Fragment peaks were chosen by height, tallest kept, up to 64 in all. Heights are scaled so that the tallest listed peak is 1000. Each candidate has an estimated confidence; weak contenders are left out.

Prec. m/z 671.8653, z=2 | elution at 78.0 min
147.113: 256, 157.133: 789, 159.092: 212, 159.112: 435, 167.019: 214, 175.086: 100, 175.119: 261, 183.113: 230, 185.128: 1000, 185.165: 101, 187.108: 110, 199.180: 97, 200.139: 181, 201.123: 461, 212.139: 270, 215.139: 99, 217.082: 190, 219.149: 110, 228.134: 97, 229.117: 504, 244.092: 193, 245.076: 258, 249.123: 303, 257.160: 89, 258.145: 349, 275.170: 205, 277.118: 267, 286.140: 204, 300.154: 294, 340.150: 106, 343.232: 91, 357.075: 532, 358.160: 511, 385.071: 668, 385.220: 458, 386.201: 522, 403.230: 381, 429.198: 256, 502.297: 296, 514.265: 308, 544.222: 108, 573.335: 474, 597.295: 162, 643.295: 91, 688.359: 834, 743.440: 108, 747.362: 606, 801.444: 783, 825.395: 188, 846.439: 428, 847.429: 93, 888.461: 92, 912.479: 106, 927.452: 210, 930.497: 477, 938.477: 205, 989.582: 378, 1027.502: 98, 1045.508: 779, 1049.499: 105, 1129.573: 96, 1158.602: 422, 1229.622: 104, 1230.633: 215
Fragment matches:
- 147.113: y1
- 157.133: a2
- 185.128: b2
- 200.139: int. VQ-CO
- 201.123: int. LD-CO
- 217.082: int. DE-CO
- 228.134: int. VQ
- 229.117: int. LD
- 245.076: int. DE
- 257.160: y2-H2O
- 258.145: y2-NH3
- 275.170: y2
- 286.140: int. DAV
- 300.154: int. ALD
- 340.150: int. LDE-H2O
- 358.160: int. LDE
- 385.220: y3-H2O
- 386.201: y3-NH3
- 403.230: y3
- 429.198: int. ALDE
- 502.297: y4
- 573.335: y5
- 688.359: y6
- 801.444: y7
- 912.479: y8-H2O
- 930.497: y8
- 1027.502: y9-H2O
- 1045.508: y9
- 1158.602: y10
- 1229.622: y11
Candidate peptides: {"LALDELDAVQQK": "99%"}
Formula: C58H99N15O21 | Calculated mass: 1341.7140 Da | Matched intensity: 60% | Bonds covered: 11 of 11 | Protein match: Hyaluronan-mediated motility receptor (Hmmr, P97779) | Organism: Rattus norvegicus | Neutral mass: 1341.716 Da | Residues the ladder does not order: none

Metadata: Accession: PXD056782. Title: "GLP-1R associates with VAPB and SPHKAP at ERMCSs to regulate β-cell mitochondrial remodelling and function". In terms of species, the sample is from Rattus norvegicus. Enzymatic digestion was performed using trypsin. The spectra come from Q Exactive, and fragmentation was by HCD.